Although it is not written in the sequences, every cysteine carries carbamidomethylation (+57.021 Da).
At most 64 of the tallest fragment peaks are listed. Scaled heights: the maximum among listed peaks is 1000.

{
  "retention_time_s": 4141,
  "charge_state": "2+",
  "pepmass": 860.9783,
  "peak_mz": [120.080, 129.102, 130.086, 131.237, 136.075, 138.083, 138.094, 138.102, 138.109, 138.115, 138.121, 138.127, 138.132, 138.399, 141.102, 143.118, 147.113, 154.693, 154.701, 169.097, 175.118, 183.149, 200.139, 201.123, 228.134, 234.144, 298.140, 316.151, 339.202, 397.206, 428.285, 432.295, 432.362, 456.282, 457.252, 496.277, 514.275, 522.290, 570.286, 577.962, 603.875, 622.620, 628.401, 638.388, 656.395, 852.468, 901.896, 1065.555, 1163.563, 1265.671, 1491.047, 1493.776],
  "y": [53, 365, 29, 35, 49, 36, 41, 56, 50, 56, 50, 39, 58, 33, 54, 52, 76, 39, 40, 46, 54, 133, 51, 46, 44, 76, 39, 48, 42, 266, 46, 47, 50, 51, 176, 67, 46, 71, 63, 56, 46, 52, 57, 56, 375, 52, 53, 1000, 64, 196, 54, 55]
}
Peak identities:
147.113 → y1 +K
234.144 → y2 +S
397.206 → y3 +Y
496.277 → y4 +V
1065.555 → y10
1265.671 → y12 +SI
1493.776 → y14 +EV
456.282 → b4
656.395 → b6 +SI
129.102 → y1-H2O
130.086 → y1-NH3
339.202 → b3-H2O
638.388 → b6-H2O
428.285 → a4
628.401 → a6
852.468 → prec-NH3(2+)
200.139 → internal-QV-CO
201.123 → internal-SI
228.134 → internal-QV
298.140 → internal-EVS-H2O
316.151 → internal-EVS
570.286 → internal-PTGSQV
136.075 → imm(Y)
Call: KVEVSIPTGSQVVYSK, probability 0.90
Monoisotopic mass: 1719.9407 Da; Precursor mass error: +0.8 ppm; Explained intensity: 66%; Cleavages seen: 7 of 15; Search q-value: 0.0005; Neutral mass: 1719.942 Da

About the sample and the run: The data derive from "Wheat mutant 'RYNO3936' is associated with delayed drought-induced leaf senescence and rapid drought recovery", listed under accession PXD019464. The biological source of the sample is Triticum aestivum. Sample details: material: leaf. Peptides were generated by digestion with trypsin. MS/MS acquired on Orbitrap Fusion.